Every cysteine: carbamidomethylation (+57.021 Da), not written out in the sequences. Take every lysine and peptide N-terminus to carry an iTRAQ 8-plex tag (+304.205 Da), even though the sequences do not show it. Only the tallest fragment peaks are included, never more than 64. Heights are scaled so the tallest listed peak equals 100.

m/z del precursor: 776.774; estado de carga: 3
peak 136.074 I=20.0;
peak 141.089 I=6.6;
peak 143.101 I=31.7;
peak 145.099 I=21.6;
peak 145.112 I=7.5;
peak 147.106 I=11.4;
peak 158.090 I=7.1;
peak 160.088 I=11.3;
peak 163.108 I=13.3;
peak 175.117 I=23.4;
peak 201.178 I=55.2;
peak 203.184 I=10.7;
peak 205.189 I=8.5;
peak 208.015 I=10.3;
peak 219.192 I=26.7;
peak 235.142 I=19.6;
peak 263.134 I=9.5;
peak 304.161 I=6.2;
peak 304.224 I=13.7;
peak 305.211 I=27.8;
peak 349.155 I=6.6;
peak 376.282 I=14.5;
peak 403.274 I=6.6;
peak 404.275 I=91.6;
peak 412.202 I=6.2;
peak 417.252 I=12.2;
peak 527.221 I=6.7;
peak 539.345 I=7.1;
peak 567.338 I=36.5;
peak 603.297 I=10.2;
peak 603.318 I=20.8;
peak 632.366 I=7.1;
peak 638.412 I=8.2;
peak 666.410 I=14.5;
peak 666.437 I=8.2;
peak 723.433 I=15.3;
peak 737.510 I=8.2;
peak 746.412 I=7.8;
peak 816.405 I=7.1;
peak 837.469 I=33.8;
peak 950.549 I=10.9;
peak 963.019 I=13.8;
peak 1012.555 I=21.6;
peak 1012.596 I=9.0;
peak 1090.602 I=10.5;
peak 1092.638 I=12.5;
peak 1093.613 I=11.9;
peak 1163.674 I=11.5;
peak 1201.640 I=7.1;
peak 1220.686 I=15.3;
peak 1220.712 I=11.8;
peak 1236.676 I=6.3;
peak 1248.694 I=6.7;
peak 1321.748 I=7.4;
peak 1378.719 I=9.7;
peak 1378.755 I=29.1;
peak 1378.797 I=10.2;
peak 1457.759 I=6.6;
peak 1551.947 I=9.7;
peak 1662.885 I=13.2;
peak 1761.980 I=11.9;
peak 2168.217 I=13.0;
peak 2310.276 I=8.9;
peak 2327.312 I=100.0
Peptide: VYVGNLGTGAGKGELER
Conf.: 0.99
Runners-up: none close
PTMs: only the fixed ones
Elemental formula: C88[13C]14H170N28[15N]2O31
Calculated mass: 2327.3059 Da
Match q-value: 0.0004
Source protein: Serine/arginine-rich splicing factor 7 (Srsf7, Q8BL97)
Protein positions: 42-58
Organism: Mus musculus
Precursor neutral mass: 2327.300 Da
Fragment assignments:
  175.117 y1 +R
  304.161 y2 +E
  417.252 y3 +L
  603.318 y5 +GE
  1092.638 y7 +GK
  1163.674 y8 +A
  1220.686 y9 +G
  1321.748 y10 +T
  1378.755 y11 +G
  746.412 y12++ +L
  1662.885 y14 +GN
  1761.980 y15 +V
  963.019 y16++ +Y
  404.275 b1 +V
  567.338 b2 +Y
  666.410 b3 +V
  723.433 b4 +G
  837.469 b5 +N
  950.549 b6 +L
  1236.676 b10
  158.090 y1-NH3
  1090.602 b8-H2O
  376.282 a1
  539.345 a2
  638.412 a3
  136.074 immonium Y
  305.211 whole tag

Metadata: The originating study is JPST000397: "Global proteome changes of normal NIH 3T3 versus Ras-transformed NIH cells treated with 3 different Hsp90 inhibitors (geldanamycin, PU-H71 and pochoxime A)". This one is from Mus musculus. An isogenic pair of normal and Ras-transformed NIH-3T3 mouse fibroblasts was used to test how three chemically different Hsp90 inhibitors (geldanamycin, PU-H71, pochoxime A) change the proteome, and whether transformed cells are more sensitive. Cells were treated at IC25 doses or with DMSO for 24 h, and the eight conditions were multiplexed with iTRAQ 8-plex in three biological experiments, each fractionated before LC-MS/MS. Experimental condition: material: cultured fibroblast cells; time: 24 h treatment; medium: DMEM with 10% fetal bovine serum; mixed in run: normal NIH-3T3 and Ras-transformed NIH-3T3 cells treated with vehicle (DMSO), geldanamycin, PU-H71 or pochoxime A. Protein digestion was performed with trypsin. These spectra were measured on TripleTOF 5600.